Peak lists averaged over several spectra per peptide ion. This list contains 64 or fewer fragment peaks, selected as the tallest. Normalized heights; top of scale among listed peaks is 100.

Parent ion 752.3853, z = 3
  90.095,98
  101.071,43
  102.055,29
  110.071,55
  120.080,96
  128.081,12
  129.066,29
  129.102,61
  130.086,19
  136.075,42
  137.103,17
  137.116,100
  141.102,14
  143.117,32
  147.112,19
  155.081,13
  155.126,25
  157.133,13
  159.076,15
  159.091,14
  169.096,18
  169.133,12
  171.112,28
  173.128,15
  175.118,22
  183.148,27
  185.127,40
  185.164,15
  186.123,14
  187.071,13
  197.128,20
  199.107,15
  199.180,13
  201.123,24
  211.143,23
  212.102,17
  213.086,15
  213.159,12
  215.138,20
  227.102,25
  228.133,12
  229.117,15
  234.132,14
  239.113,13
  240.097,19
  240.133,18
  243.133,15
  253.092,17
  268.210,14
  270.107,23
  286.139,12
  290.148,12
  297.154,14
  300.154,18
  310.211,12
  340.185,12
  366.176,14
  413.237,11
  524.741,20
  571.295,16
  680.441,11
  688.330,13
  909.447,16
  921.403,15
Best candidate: LLPDGASEHDYSLRPSDVKR
Probability correct: 0.60
Also possible: none of these, 0.40
What each peak is:
- 102.055: immonium E
- 110.071: immonium H
- 136.075: immonium Y
- 175.118: y1
- 199.180: a2

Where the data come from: The material is from Escherichia coli. Fragmentation was carried out by HCD.